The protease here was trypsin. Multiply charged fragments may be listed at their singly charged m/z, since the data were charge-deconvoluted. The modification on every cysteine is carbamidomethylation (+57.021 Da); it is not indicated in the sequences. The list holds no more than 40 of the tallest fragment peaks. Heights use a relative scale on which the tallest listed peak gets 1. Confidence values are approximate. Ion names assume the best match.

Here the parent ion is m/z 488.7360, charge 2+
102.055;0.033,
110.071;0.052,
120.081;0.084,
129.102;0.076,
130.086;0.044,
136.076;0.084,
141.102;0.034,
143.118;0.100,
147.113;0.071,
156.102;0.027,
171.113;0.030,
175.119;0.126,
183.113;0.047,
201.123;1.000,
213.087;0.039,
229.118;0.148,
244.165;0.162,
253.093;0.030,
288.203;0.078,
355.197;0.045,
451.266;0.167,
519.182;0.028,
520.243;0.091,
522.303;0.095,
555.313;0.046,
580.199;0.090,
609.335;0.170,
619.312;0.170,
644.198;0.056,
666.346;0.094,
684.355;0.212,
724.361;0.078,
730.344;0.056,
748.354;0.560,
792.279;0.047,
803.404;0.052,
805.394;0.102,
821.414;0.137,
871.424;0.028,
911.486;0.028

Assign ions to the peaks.
Imm-E 102.055
y_1-H2O 129.102
y_1-NH3 130.086
y_1 147.113
a_2 201.123
b_2 229.118
y_2 244.165
y_3-H2O 355.197
y_4 520.243
y_5-CH4SO 555.313
y_5 619.312
y_6-CH4SO 684.355
y_6-H2O 730.344
y_6 748.354

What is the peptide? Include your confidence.
DIEVM[Oxidation]EPK, 99%

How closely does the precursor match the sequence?
Compared with the calculated m/z (488.7364), the error amounts to -0.9 ppm.

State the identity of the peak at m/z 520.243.
The ion y_4 accounts for m/z 520.243: the last 4 residues (MEPK), charge 1+.

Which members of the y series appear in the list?
y1, y2, y4, y5 and y6.